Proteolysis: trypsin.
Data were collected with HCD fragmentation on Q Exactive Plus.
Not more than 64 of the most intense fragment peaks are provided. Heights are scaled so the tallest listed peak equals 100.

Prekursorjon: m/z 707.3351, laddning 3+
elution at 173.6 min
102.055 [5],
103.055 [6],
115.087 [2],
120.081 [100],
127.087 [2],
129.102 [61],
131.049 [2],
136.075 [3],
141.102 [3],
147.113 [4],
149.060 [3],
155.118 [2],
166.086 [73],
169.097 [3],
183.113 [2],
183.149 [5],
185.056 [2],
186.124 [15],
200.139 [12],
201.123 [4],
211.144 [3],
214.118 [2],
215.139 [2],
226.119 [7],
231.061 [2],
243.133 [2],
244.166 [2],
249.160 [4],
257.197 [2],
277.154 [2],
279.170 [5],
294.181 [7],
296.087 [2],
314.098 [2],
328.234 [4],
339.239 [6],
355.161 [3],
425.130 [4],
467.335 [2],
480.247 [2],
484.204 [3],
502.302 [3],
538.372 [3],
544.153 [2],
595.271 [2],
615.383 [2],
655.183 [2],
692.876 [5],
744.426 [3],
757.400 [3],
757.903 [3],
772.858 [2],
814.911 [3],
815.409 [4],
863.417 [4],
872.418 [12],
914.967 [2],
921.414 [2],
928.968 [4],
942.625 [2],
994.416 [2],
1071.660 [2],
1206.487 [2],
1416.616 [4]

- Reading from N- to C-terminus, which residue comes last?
  Phenylalanine, F.

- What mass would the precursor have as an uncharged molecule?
  Using (m/z − 1.00728) × 3, the mass is 2118.983 Da.

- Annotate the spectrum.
  166.086 -> y(1), 279.170 -> y(2), 200.139 -> b(2), 328.234 -> b(3), 538.372 -> b(5), 1071.660 -> b(9), 921.414 -> b(15)^2, 183.113 -> b(2)-NH3, 692.876 -> b(12)-H3PO4^2, 757.400 -> b(13)-H3PO4^2, 814.911 -> b(14)-H3PO4^2, 872.418 -> b(15)-H3PO4^2, 928.968 -> b(16)-H3PO4^2, 183.149 -> internal-PI-CO, 211.144 -> internal-PI, 215.139 -> internal-LE-CO, 231.061 -> internal-DD, 243.133 -> internal-LE, 249.160 -> internal-YL-CO, 257.197 -> internal-KK, 277.154 -> internal-YL, 339.239 -> internal-KPI, 467.335 -> internal-KKPI, 502.302 -> internal-PIKY, 615.383 -> internal-PIKYL, 744.426 -> internal-PIKYLE, 102.055 -> Imm-E, 120.081 -> Imm-F, 136.075 -> Imm-Y, 757.903 -> b(13)-H3PO4^2 M+1, 815.409 -> b(14)-H3PO4^2 M+1

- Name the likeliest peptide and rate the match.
  AKKPIKYLEES[Phospho]DEDDLF (99%)

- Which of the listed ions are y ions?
  y1 and y2.

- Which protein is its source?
  DNA topoisomerase 2-alpha (TOP2A, P11388), residues 1515 to 1531.

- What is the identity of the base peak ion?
  Identity of m/z 120.081: Imm-F - the immonium ion of phenylalanine.